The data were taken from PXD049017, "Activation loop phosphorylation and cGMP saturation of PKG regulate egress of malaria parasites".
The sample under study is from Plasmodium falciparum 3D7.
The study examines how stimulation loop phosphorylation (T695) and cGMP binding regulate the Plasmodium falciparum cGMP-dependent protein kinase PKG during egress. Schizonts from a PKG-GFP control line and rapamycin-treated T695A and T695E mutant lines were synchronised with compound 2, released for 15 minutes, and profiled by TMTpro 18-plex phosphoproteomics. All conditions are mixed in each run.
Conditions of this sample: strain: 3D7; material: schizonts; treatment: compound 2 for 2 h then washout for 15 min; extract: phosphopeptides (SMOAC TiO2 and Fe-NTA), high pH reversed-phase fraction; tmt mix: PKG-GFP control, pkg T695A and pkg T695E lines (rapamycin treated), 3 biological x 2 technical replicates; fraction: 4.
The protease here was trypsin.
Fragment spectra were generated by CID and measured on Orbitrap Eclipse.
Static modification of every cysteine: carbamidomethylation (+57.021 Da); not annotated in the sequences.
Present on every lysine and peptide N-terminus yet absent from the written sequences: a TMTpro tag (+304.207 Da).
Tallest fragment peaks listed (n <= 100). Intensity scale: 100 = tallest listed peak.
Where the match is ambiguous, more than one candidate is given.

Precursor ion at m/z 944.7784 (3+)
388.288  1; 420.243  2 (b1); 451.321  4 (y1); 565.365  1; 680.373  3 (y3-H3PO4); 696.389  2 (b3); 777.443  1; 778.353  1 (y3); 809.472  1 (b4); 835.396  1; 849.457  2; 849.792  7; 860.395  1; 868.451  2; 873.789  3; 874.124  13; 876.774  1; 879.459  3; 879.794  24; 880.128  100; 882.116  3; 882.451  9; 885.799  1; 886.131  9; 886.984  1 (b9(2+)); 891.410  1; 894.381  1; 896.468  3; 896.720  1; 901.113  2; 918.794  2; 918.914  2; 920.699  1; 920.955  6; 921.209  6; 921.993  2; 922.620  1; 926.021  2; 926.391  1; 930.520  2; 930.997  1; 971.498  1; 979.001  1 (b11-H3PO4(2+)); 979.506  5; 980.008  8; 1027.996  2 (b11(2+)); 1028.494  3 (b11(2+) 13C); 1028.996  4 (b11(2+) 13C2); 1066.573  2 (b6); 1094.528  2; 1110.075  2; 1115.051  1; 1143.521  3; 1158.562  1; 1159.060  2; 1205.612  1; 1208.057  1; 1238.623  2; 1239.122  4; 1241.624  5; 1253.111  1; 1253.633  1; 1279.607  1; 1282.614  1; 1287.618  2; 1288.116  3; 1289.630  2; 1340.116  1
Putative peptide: DIYLQENCKS(+79.97)DCS(+79.97)K (prob. 90%)
PTMs: phosphorylation on S10 and phosphorylation on S13
Precursor error: +1.4 ppm
Share of listed intensity explained: 9%
Cleavages seen: 7 of 13
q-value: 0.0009
Order taken from the database: I2-Y3, Q5-E6, N7-K9, S10-D11, C12-S13